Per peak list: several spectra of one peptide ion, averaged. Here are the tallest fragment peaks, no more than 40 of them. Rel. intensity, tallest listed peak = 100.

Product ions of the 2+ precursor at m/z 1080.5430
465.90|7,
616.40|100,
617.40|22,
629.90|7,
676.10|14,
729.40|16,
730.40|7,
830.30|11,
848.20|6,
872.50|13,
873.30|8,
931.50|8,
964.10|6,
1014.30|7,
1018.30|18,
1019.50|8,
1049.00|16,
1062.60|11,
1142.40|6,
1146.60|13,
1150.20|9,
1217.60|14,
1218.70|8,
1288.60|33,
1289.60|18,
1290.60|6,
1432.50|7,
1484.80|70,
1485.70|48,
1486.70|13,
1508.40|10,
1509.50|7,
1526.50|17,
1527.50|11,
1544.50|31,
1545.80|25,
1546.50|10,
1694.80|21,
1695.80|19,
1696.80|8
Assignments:
- y6, 616.40
- y7 +L, 729.40
- y8 +T, 830.30
- y9 +T, 931.50
- y10 +S, 1018.30
- y11 +Q, 1146.60
- y12 +A, 1217.60
- y13 +A, 1288.60
- y15 +PV, 1484.80
- y17 +PL, 1694.80
- y17^2, 848.20
- b4, 465.90
- b6 +PL, 676.10
- b8 +PV, 872.50
- b10 +AA, 1014.30
- b11 +Q, 1142.40
- b15, 1544.50
- b15-H2O, 1526.50
- y6+i, 617.40
- y7+i, 730.40
- y12+i, 1218.70
- y13+i, 1289.60
- y15+i, 1485.70
- b15-H2O+i, 1527.50
- y17+i, 1695.80
Candidate sequences:
#1 SM[+15.9949]C[+57.0215]APLPVAAQSTTLPSLSGR, very high
Elemental formula: C90H154N26O31S2
Calculated mass: 2159.0715 Da
Matched intensity: 78%
Protein: Leucine-rich repeat-containing protein 7 (Lrrc7, P70587)
Taxon: Rattus norvegicus
Order taken from the database: S1-A4, P5-L6, P7-V8, P16-R21

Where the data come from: The origin of the sample is Rattus norvegicus. Precursor fragmentation: CID. Fragment m/z values are accurate only to about 0.5.